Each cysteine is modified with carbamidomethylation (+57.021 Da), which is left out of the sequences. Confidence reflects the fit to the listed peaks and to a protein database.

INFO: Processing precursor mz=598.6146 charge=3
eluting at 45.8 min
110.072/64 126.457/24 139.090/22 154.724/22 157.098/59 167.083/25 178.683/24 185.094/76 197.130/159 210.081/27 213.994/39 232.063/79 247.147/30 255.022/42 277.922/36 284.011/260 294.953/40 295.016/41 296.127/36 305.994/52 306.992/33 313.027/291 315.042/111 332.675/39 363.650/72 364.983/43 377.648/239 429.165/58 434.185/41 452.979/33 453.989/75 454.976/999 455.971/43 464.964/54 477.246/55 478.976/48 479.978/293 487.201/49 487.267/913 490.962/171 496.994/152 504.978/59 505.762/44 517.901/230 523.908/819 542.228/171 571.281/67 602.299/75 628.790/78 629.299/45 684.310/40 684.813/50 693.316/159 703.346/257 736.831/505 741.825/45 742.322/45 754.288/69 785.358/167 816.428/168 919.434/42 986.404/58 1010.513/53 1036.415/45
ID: [-17.0265]-QLPSEDMGHLTDPQSR 99%
Modifications: cyclisation to pyroglutamate on the N-terminus
Calculated mass: 1792.8050 Da
Cleavages seen: 11 of 15
Protein match: Putative transcription factor Ovo-like 1 (OVOL1, O14753)
Location: 81-96
Order not fixed by the main ion series: Q1-L2, P13-R16
Peak identities: immonium H (110.072), a_2 (197.130), int. PSED (429.165), y_8++ (477.246), y_4 (487.267), y_9++ (505.762), y_14+++ (523.908), y_10++ (571.281), y_5 (602.299), y_11++ (628.790), y_12-H2O++ (684.310), y_12-H2O++ iso1 (684.813), y_12++ (693.316), y_6 (703.346), y_13++ (736.831), y_14++ (785.358), y_7 (816.428), y_9 (1010.513)

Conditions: Sample from Homo sapiens. Frag. method: HCD.